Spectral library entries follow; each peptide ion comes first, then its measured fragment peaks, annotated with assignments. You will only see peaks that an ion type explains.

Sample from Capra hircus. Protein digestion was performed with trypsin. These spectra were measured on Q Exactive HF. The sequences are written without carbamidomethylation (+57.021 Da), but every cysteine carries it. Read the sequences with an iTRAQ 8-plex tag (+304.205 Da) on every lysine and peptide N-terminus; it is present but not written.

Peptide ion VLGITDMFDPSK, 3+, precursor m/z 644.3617
104.053 53 M immonium
305.209 33 whole tag
318.203 44 y3++
376.282 14 a1
404.277 100 b1
451.320 72 y1
517.364 45 b2
538.347 57 y2
574.385 98 b3
635.401 90 y3
687.464 25 b4
750.426 14 y4
903.546 68 b6
1034.568 16 b7
ID confidence: 0.99

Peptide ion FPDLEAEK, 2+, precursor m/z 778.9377
102.056 7 E immonium
305.208 47 whole tag
326.169 11 int. PDL
424.282 54 a1
451.315 50 y1
452.277 100 b1
455.212 13 int. PDLE
562.351 8 y2-H2O
580.356 13 y2
651.397 24 y3
664.358 24 b3
893.525 13 y5
1105.602 32 y7
ID confidence: 0.95

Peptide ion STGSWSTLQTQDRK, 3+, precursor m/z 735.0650
101.072 22 Q immonium
159.090 100 W immonium
304.214 30 y2++
305.211 28 whole tag
392.240 51 b1
451.315 39 y1
493.289 38 b2
550.311 24 b3
607.416 33 y2
619.330 31 b4-H2O
637.335 38 b4
690.897 30 y9++
910.468 22 b6
951.559 34 y5
993.490 22 b7-H2O
1062.573 21 y6-NH3
1079.599 43 y6
1192.704 30 y7
1380.762 43 y9
ID confidence: 0.99

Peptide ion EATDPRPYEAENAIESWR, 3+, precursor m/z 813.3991
102.055 6 E immonium
112.087 4 R-NH3 immonium
136.076 7 Y immonium
158.093 6 y1-NH3
159.091 11 W immonium
175.118 16 y1
233.128 7 int. PY-CO
254.161 22 int. PR
261.125 3 int. PY
305.210 6 whole tag
431.205 3 y3-NH3
434.251 17 b1
448.230 12 y3
505.292 6 b2
577.278 3 y4
606.337 4 b3
703.348 3 b4-H2O
721.364 35 b4
850.415 3 y14-H2O++
850.908 9 y14-NH3++
859.417 100 y14++
875.449 5 y7
1004.483 4 y8
1075.514 7 y9
1464.666 29 y12
ID confidence: 0.99

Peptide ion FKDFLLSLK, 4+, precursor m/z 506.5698
451.316 44 y1
452.282 4 b1
500.304 100 b3++
564.397 8 y2
573.837 32 b4++
630.379 7 b5++
651.431 12 y3
695.396 11 int. KDF
ID confidence: 0.99